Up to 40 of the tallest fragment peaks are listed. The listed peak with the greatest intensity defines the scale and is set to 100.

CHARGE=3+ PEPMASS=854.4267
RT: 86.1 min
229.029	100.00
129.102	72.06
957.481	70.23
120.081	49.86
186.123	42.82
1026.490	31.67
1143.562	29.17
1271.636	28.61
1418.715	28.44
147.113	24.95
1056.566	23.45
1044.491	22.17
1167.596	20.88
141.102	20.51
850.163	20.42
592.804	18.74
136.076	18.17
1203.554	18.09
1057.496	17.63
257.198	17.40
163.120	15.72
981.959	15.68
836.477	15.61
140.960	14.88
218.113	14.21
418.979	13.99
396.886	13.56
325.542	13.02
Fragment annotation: 147.113 -> y1; 1056.566 -> y9; 592.804 -> y10(2+); 1271.636 -> y11; 1418.715 -> y12; 186.123 -> b1; 957.481 -> b9; 1044.491 -> b10; 1143.562 -> b11; 129.102 -> y1-H2O; 1167.596 -> y10-NH3; 1026.490 -> b10-H2O; 257.198 -> a2; 120.081 -> Imm-F
Potential peptides:
1. (+57.02)-KVNAEGSVDSVFSQVC(+57.02)THLDALK | outside chance, 30%

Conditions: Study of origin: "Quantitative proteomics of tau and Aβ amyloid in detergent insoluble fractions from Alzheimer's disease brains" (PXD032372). Sampled organism(s): Homo sapiens. The sample: material: frontal cortex; clinical group: Alzheimer's disease. Proteins were digested with Lys-N. Mass spectrometer: Orbitrap Eclipse. Fragmentation method: HCD.